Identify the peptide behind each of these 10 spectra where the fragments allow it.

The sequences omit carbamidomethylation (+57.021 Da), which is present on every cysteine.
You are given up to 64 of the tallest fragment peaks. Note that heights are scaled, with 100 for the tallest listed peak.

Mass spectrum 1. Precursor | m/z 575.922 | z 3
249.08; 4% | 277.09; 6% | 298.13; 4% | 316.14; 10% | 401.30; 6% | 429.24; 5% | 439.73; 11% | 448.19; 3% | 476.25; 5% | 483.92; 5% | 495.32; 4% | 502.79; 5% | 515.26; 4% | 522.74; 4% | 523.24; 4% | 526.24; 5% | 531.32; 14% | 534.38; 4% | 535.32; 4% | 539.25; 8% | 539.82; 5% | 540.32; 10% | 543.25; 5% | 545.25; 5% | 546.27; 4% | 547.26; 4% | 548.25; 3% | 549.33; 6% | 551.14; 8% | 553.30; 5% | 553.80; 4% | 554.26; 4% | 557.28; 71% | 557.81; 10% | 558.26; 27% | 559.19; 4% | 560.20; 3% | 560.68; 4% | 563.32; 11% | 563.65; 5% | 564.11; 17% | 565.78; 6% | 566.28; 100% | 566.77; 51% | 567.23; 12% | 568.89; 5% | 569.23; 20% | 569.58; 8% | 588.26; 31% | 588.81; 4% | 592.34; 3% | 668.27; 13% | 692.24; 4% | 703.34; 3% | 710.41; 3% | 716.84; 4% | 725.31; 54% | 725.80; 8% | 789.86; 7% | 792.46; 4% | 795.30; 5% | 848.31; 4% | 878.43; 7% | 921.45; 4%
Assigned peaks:
710.41: y5
878.43: y7 +PA
439.73: y7^2+
539.82: y9^2+ +AE
588.26: y10^2+ +P
668.27: y11^2+ +C
725.31: y12^2+ +N
789.86: y13^2+ +E
277.09: b2 +FE
551.14: b4 +NC
848.31: b7 +PAE
566.28: b10^2+ +PAD
557.28: b10-H2O^2+
249.08: a2
Candidate peptides:
* FENCPAEPADYKER (near certain)
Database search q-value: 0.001
Residues whose order the peaks leave open: A6-E7, P8-A9, Y11-R14

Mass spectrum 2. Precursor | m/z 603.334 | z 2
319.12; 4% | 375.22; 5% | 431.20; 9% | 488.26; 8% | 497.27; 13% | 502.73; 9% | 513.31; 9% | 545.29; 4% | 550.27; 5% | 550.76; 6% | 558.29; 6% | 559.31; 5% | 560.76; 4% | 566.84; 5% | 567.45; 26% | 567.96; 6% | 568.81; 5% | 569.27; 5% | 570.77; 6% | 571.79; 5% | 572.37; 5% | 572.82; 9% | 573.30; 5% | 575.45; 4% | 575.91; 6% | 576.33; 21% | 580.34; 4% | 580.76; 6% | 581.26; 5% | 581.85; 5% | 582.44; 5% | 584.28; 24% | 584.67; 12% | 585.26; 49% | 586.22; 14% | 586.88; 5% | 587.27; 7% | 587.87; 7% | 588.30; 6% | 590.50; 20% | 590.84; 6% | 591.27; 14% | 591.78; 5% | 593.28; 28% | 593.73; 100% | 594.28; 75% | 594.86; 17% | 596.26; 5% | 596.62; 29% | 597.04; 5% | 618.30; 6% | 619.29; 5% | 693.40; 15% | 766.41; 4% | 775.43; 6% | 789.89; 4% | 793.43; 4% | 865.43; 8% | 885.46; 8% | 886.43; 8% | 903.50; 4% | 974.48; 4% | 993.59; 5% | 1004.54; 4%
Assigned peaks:
431.20: y5
693.40: y7 +VY
865.43: y9 +TA
993.59: y10 +Q
497.27: y10^2+
513.31: b5
775.43: b7 +VY
903.50: b9 +GA
488.26: y10-H2O^2+
885.46: b9-H2O
886.43: b9-NH3
Candidate peptides:
* IVQTAVYGAGAR (near certain)
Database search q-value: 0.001
Residues whose order the peaks leave open: I1-V2, T4-A5, V6-Y7, G8-A9, G10-R12

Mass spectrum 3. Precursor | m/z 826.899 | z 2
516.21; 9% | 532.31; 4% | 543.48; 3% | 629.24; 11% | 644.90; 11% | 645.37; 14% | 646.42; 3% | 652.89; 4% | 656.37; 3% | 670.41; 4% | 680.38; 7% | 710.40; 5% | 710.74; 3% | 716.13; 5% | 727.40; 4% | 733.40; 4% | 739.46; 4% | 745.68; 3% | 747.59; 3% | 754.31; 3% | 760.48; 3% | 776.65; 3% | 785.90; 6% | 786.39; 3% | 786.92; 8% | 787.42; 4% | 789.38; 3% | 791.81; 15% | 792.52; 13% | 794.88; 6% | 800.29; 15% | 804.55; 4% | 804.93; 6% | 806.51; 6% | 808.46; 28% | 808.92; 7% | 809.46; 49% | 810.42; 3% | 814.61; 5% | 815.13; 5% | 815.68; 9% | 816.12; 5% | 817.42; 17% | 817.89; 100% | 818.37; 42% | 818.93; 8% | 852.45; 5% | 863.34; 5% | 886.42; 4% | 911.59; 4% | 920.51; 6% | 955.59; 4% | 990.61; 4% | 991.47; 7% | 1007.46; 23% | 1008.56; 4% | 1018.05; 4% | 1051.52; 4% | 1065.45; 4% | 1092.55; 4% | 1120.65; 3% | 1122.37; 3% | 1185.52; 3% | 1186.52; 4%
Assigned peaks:
532.31: y5
645.37: y6 +L
792.52: y7 +F
920.51: y8 +Q
1007.46: y9 +S
1120.65: y10 +I
733.40: b6
516.21: b4-NH3
629.24: b5-NH3
991.47: b8-NH3
817.89: p-H2O^2+
Candidate peptides:
* QM(ox)EQISQFLNAAEK (very likely)
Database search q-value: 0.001
Residues whose order the peaks leave open: Q1-Q4, N10-K14

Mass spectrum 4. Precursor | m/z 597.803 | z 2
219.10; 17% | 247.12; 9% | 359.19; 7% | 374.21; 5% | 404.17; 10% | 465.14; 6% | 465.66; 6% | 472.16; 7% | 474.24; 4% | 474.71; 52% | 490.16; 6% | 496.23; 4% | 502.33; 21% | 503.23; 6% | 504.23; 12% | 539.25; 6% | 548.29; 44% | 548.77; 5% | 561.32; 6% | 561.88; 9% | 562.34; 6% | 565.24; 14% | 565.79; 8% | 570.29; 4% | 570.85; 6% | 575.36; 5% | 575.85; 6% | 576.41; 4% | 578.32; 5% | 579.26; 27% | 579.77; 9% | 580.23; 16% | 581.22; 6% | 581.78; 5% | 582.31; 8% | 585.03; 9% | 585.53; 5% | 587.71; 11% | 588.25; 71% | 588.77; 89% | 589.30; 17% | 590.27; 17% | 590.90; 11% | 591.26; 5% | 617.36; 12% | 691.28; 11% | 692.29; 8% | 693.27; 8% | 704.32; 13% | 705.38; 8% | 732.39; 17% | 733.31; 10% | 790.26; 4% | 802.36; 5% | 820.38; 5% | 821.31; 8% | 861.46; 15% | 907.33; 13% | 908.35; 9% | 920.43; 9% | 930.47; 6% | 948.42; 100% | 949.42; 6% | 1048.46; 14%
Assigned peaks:
374.21: y3 +VQK
502.33: y4 +K
617.36: y5 +D
732.39: y6 +D
861.46: y7 +E
948.42: y8 +S
474.71: y8^2+
548.29: y9^2+ +F
247.12: b2 +VF
578.32: b5 +SED
693.27: b6 +D
821.31: b7 +K
920.43: b8 +V
1048.46: b9 +Q
930.47: y8-H2O
219.10: a2
588.77: p-H2O^2+
503.23: y4 isotope
733.31: y6 isotope
949.42: y8 isotope
Candidate peptides:
* VFSEDDKVQK (near certain)
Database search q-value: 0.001
Residues whose order the peaks leave open: none

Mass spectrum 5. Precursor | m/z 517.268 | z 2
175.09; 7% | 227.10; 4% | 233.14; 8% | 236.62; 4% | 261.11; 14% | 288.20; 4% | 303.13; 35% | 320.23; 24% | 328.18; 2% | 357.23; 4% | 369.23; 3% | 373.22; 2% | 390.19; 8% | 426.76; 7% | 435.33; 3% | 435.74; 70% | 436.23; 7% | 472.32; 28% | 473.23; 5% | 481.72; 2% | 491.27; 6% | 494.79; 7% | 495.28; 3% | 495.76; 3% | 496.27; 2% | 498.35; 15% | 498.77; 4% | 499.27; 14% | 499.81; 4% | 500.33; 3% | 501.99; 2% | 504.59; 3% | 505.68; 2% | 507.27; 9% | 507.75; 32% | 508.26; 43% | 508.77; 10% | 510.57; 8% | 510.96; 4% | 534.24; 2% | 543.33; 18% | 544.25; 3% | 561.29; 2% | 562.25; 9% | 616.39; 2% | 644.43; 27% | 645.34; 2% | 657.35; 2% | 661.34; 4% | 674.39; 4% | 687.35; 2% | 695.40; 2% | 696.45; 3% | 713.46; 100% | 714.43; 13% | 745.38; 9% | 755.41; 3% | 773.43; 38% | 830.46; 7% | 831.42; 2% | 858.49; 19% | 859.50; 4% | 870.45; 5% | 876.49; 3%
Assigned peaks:
175.09: y1 +R
472.32: y4 +PTV
236.62: y4^2+
543.33: y5 +A
644.43: y6 +T
773.43: y7 +E
870.45: y8 +P
435.74: y8^2+
261.11: b2 +YP
390.19: b3 +E
491.27: b4 +T
562.25: b5 +A
357.23: y3-H2O
755.41: y7-H2O
233.14: a2
534.24: a5
508.26: p-H2O^2+
645.34: y6 isotope
Candidate peptides:
* YPETAPTVR (near certain)
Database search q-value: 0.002
Residues whose order the peaks leave open: P6-V8

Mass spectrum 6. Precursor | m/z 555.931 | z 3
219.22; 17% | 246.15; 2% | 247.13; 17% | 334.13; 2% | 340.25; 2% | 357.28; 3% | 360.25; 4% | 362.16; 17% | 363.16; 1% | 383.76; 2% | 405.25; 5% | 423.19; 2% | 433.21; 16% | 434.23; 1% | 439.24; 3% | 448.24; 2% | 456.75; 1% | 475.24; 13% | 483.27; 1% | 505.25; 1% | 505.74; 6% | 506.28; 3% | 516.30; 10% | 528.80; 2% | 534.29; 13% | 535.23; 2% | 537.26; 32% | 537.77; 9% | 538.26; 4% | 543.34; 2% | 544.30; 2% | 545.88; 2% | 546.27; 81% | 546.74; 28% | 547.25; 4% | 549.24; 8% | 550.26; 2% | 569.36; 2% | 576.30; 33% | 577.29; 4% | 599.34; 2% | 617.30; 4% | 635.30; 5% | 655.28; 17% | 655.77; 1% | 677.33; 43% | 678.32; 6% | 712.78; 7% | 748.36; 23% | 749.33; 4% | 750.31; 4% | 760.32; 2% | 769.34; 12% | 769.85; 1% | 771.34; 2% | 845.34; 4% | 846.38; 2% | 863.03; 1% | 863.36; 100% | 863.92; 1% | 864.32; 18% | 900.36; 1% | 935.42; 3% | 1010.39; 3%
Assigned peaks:
246.15: y2 +VK
1010.39: y8
505.74: y8^2+
549.24: y9^2+ +S
655.28: y11^2+ +PD
712.78: y12^2+ +D
769.34: y13^2+ +L
357.28: b3 +KLD
771.34: b7
360.25: y3-NH3
748.36: y6-H2O
Candidate peptides:
* KLDPDSDECKTMVK (very likely)
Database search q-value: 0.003
Residues whose order the peaks leave open: P4-D5, E8-M12, V13-K14

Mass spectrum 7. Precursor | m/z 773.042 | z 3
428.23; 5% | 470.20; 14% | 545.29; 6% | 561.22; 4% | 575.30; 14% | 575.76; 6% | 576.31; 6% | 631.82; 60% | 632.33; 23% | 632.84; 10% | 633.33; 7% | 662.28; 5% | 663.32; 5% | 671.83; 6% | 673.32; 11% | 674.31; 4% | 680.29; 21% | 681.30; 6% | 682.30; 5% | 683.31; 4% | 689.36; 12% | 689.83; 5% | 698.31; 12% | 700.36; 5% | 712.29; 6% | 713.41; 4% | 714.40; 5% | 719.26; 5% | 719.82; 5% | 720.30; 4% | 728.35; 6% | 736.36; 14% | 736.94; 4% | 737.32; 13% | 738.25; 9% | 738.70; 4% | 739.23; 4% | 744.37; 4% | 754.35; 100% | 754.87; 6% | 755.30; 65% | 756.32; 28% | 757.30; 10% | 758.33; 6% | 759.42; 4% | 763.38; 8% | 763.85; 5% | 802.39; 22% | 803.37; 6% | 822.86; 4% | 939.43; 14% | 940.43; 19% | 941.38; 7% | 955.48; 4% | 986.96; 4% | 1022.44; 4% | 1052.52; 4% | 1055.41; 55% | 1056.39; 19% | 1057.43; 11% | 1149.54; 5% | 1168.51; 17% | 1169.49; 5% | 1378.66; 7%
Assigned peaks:
545.29: y5
673.32: y6 +Q
802.39: y7 +E
939.43: y8 +H
470.20: y8^2+
1052.52: y9 +L
1149.54: y10 +P
575.30: y10^2+
631.82: y11^2+ +L
689.36: y12^2+ +D
940.43: b8
1055.41: b9 +D
1168.51: b10 +L
1378.66: b12 +PL
822.86: b14^2+ +HE
986.96: b17^2+ +QAE
1022.44: b18^2+ +A
680.29: y12-H2O^2+
674.31: y6 isotope
803.37: y7 isotope
941.38: b8 isotope
1056.39: b9 isotope
1169.49: b10 isotope
Candidate peptides:
* AYTGREFDDLPLHEQAEAVR (near certain)
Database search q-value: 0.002
Residues whose order the peaks leave open: A1-D8, A16-E17, V19-R20

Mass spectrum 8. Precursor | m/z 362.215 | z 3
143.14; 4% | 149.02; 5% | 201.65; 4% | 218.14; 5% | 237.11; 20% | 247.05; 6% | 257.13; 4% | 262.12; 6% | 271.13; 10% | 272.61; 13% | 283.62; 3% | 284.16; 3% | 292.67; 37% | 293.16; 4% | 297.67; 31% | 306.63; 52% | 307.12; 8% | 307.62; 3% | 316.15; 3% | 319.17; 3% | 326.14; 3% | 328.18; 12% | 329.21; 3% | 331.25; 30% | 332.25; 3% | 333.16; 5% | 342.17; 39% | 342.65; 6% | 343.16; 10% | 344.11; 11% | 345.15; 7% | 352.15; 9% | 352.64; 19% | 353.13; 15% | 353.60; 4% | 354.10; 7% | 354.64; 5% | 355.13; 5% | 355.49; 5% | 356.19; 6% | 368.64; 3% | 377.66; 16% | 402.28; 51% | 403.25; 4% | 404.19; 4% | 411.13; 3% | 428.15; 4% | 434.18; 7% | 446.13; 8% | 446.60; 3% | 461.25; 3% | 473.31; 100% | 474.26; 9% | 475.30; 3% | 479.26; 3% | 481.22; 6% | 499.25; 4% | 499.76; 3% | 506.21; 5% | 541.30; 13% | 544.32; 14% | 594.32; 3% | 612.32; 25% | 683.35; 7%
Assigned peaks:
218.14: y2 +AK
331.25: y3 +L
541.30: y5 +LP
271.13: y5^2+
328.18: y6^2+ +N
544.32: b6
272.61: b6^2+
377.66: b8^2+ +LP
Candidate peptides:
* TLGSANLPLAK (likely)

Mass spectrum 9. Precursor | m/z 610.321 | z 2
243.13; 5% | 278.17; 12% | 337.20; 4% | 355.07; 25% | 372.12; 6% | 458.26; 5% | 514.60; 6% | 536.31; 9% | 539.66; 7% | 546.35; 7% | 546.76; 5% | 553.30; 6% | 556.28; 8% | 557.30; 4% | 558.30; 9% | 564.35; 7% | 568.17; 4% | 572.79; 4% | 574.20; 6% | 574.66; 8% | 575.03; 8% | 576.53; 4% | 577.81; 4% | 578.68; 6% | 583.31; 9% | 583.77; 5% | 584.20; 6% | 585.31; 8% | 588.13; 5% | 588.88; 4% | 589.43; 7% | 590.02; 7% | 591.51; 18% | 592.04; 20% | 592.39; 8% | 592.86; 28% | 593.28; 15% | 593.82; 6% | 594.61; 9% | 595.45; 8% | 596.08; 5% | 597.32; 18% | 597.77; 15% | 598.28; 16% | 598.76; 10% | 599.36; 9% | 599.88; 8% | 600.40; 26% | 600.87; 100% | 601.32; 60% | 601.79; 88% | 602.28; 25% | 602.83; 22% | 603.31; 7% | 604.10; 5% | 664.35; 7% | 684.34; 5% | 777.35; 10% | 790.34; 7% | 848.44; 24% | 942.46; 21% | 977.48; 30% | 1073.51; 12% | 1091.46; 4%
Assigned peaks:
278.17: y2 +MK
536.31: y4 +EE
664.35: y5 +K
777.35: y6 +L
848.44: y7 +A
977.48: y8 +E
553.30: y9^2+ +K
243.13: b2 +NK
372.12: b3 +E
556.28: b5 +AL
684.34: b6 +K
942.46: b8 +EE
1073.51: b9 +M
355.07: b3-NH3
600.87: p-H2O^2+
Candidate peptides:
* NKEALKEEMK (near certain)
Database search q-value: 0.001
Residues whose order the peaks leave open: none

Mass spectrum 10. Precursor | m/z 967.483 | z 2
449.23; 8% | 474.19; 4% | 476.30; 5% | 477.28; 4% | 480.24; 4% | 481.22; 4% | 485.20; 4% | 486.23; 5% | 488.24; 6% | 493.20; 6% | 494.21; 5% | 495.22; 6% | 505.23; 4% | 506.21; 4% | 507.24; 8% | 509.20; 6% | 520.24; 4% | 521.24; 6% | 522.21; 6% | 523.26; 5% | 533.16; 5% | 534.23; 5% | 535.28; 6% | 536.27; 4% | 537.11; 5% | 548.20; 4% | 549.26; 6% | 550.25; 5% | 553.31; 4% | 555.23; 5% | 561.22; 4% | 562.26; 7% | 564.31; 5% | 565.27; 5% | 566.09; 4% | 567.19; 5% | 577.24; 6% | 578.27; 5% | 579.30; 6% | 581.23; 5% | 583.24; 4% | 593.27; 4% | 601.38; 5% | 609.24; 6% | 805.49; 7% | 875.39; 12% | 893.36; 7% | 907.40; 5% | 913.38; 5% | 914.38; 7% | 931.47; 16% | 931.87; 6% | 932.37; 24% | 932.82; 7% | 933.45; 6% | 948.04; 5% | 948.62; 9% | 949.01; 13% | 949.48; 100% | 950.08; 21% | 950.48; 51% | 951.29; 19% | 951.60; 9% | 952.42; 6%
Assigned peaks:
449.23: y4
562.26: y5 +L
805.49: y8 +TAA
488.24: b5
601.38: b6 +L
583.24: b6-H2O
Candidate peptides:
* (ac)-AFAGVLNDADITAALAACK (very likely)
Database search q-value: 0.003
Residues whose order the peaks leave open: A1-V5, N7-I11, T12-A14, A16-K19

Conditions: Digestion of the proteins employed trypsin. Fragment masses are of low resolution, good to about 0.5 m/z.